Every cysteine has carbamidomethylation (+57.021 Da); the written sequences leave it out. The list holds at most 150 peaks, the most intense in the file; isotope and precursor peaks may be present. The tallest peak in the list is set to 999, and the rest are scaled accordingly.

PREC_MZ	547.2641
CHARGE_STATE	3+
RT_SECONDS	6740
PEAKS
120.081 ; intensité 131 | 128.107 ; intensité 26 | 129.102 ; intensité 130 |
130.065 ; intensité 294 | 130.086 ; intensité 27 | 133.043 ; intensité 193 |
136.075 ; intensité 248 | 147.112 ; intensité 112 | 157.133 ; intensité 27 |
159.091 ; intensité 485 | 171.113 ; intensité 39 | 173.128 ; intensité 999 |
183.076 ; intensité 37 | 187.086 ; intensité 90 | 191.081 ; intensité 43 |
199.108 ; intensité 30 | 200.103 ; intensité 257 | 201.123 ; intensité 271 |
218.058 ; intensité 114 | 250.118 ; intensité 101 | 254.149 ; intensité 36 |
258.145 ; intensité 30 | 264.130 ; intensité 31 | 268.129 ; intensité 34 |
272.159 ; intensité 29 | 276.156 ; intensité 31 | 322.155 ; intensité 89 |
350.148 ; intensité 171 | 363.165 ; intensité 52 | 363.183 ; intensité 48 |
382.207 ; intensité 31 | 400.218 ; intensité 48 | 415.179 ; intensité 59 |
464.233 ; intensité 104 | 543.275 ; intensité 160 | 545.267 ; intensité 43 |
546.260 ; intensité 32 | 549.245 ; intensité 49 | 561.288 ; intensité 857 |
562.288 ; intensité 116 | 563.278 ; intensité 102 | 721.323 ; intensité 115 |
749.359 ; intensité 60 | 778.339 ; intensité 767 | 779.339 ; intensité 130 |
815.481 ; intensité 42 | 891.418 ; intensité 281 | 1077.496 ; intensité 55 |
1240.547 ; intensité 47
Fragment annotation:
ion	m/z
y1 +K	147.112
y2 +E	276.156
y3 +S	363.183
y4 +T	464.233
y5 +P	561.288
y6 +C	721.323
y7 +G	778.339
y8 +L	891.418
y9 +W	1077.496
y10 +Y	1240.547
b2 +SI	201.123
b3 +A	272.159
b4 +Q	400.218
b5 +Y	563.278
b6 +W	749.359
y1-18	129.102
y1-17	130.086
y2-18	258.145
y5-18	543.275
b3-18	254.149
b4-18	382.207
b5-18	545.267
a2	173.128
internal LG	171.113
internal PT	199.108
internal AQ	200.103
internal GC	218.058
internal YW-28	322.155
internal YW	350.148
internal AQY	363.165
internal PTSE	415.179
internal AQYW	549.245
imm(C(cam))	133.043
imm(Y)	136.075
imm(W)	159.091
y5+i	562.288
y7+i	779.339
ID: SIAQYWLGCPTSEK
Estimated confidence: firm
Mods: only the fixed ones
Chemical formula: C73H110N18O23S
Precursor error: -0.4 ppm
Explained intensity: 88%
Cleavages seen: 12 of 13

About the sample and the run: The protease used was trypsin. The mass spectrometer used for acquisition was Q Exactive Plus.